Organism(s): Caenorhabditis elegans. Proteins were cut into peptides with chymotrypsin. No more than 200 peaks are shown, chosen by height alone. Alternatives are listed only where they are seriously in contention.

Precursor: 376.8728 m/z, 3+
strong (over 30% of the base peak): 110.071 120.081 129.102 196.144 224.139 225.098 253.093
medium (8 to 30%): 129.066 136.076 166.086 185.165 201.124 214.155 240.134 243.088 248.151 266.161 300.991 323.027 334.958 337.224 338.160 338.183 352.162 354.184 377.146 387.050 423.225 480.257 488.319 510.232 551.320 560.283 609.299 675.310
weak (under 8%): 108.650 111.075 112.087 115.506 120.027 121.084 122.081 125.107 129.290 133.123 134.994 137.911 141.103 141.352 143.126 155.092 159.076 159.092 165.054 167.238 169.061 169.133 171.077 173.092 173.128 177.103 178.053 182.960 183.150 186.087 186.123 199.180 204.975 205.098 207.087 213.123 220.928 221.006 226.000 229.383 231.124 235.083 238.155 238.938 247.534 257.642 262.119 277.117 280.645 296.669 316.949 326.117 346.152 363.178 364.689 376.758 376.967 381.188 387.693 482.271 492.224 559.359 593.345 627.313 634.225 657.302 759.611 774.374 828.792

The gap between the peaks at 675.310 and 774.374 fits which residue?
That is a gap of 99.064, so it matches valine (V) (residue mass 99.068).

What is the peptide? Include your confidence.
QIIVDHKEF, very high

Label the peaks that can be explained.
166.09 y(1)
423.23 y(3)
560.28 y(4)
280.65 y(4)++
675.31 y(5)
338.16 y(5)++
774.37 y(6)
387.69 y(6)++
482.27 b(8)++
277.12 y(2)-H2O
657.30 y(5)-H2O
224.14 b(2)-H2O
337.22 b(3)-H2O
551.32 b(5)-H2O
214.16 a(2)
352.16 internal VDH
381.19 internal DHK
480.26 internal VDHK
510.23 internal DHKE
110.07 imm. H
120.08 imm. F
111.08 imm. H isotope
121.08 imm. F isotope

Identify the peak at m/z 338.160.
Ion: y(5)++. m/z: 338.160. Corresponds to the last 5 residues (DHKEF), charge 2+.

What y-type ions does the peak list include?
y1, y3, y4, y5 and y6.